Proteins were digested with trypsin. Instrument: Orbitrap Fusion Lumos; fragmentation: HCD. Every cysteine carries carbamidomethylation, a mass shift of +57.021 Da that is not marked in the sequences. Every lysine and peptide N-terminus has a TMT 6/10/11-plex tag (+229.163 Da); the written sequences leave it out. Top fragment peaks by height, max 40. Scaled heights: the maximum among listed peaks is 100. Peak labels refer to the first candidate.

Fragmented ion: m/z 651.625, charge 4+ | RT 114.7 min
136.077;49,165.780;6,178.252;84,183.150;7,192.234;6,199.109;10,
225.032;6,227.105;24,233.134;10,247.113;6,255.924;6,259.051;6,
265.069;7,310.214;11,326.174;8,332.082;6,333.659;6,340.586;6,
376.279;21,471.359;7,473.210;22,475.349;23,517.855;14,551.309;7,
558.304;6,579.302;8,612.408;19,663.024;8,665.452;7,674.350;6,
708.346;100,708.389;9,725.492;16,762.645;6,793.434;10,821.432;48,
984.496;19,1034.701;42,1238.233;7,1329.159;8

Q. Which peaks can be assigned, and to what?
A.
376.28: y1
475.35: y2
612.41: y3
725.49: y4
1034.70: y7
517.86: y7^2
579.30: b3
708.35: b4
821.43: b5
984.50: b6
551.31: a3
793.43: a5
199.11: PE-CO internal
227.11: PE internal
247.11: VM[Oxidation] internal
310.21: PLV internal
326.17: PEV internal
473.21: PEVM[Oxidation] internal
136.08: immonium Y

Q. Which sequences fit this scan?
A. EGYEIYPEVM[Oxidation]IPLVIHVK (confidence 0.99)

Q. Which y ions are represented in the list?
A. y1, y2, y3, y4 and y7.

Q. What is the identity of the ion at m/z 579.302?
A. For m/z 579.302, the assignment is b3: the first 3 residues (EGY), charge 1+.